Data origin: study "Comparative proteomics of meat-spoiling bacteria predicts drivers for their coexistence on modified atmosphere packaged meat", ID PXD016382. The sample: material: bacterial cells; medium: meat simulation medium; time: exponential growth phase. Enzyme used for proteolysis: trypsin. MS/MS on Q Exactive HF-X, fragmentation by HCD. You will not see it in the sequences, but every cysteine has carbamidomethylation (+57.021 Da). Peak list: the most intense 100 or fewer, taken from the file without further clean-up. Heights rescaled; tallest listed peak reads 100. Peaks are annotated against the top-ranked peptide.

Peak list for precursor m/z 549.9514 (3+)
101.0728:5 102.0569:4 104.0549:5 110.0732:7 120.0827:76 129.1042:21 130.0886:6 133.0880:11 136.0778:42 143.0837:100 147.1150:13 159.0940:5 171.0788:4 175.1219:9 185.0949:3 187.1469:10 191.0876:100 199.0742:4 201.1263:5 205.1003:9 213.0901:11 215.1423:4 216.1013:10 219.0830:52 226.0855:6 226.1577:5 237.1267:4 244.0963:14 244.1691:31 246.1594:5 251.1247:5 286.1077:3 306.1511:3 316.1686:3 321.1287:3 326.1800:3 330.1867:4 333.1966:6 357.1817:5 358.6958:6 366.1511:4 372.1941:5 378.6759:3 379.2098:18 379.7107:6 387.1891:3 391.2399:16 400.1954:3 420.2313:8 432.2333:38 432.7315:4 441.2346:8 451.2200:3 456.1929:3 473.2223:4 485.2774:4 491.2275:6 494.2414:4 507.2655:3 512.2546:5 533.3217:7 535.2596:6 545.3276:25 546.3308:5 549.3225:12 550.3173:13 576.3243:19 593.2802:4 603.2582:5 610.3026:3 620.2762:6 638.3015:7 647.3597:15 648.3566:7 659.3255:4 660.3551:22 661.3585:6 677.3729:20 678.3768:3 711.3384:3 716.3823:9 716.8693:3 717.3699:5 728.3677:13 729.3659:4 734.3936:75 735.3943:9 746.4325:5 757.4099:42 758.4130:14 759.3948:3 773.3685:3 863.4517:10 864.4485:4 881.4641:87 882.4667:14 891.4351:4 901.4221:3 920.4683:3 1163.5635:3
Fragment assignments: 175.1219 [y1]; 246.1594 [y2]; 545.3276 [y4]; 660.3551 [y5]; 757.4099 [y6]; 379.2098 [y6^2]; 920.4683 [y7]; 1163.5635 [y9]; 244.0963 [b2]; 357.1817 [b3]; 485.2774 [b4]; 728.3677 [b6]; 891.4351 [b7]; 226.0855 [b2-H2O]; 711.3384 [b6-NH3]; 216.1013 [a2]; 372.1941 [internal KQD]; 512.2546 [internal PDLW]; 535.2596 [internal KQDY]; 101.0728 [immonium Q]; 102.0569 [immonium E]; 136.0778 [immonium Y]; 159.0940 [immonium W]; 379.7107 [y6^2 isotope]; 546.3308 [y4 isotope]; 661.3585 [y5 isotope]; 729.3659 [b6 isotope]; 758.4130 [y6 isotope]
Plausible peptides:
1. NEIKQDYPDLWAR 99%
Precursor error: +16.4 ppm; Explained intensity: 23%; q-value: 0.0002; Residues the ladder does not order: N1-E2, Q5-D6, L10-W11